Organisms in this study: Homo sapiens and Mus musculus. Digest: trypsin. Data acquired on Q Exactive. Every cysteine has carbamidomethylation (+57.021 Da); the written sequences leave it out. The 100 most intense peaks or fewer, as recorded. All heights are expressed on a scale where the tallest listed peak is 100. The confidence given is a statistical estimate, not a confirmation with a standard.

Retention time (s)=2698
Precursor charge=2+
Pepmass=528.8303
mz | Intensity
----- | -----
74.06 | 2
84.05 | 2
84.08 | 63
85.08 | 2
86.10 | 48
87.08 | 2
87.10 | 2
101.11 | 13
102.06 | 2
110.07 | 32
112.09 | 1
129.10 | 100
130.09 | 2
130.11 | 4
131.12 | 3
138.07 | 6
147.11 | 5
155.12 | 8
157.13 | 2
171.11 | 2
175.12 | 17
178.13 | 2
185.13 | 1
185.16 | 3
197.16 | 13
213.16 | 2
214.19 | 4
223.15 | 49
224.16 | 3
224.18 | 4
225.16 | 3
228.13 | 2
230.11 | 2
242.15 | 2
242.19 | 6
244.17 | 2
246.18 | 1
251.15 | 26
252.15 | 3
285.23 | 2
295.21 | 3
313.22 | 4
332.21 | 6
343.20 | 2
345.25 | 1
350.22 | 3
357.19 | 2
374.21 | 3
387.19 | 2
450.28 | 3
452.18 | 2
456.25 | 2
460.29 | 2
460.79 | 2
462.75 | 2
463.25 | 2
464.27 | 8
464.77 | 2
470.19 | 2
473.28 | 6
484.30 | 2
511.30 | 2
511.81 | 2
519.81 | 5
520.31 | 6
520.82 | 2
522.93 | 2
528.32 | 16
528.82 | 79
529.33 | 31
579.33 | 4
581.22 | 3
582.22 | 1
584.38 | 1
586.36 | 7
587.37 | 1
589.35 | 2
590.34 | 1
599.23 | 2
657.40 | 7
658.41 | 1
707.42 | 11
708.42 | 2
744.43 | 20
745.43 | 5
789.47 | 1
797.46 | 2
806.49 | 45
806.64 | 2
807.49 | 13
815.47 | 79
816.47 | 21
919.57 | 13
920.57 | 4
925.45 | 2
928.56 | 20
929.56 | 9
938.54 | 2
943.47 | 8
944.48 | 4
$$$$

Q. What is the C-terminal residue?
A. Arginine (R).

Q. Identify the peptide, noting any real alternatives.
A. KIASAIVQAR 0.99

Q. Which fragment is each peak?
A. 84.05 is imm. Q-NH3, 84.08 is imm. K-NH3, 85.08 is imm. K-NH3 M+1, 86.10 is imm. L/I, 87.10 is imm. L/I M+1, 101.11 is a1, 112.09 is imm. R-NH3, 175.12 is y1, 214.19 is a2, 224.18 is b2-H2O, 230.11 is int. ASA, 242.19 is b2, 285.23 is a3, 295.21 is b3-H2O, 313.22 is b3, 343.20 is int. IASA, 357.19 is y3-NH3, 374.21 is y3, 456.25 is y4-NH3, 473.28 is y4, 520.31 is precursor-NH3++, 520.82 is precursor-NH3++ M+1, 584.38 is b6, 586.36 is y5, 587.37 is y5 M+1, 657.40 is y6, 658.41 is y6 M+1, 744.43 is y7, 745.43 is y7 M+1, 797.46 is y8-H2O, 815.47 is y8, 816.47 is y8 M+1, 928.56 is y9, 929.56 is y9 M+1
Another precursor seems to contribute: HIVKEFKR (2+), giving 251.15 is b2, 350.22 is b3, 450.28 is y3, 579.33 is y4, 707.42 is y5, 806.49 is y6, 919.57 is y7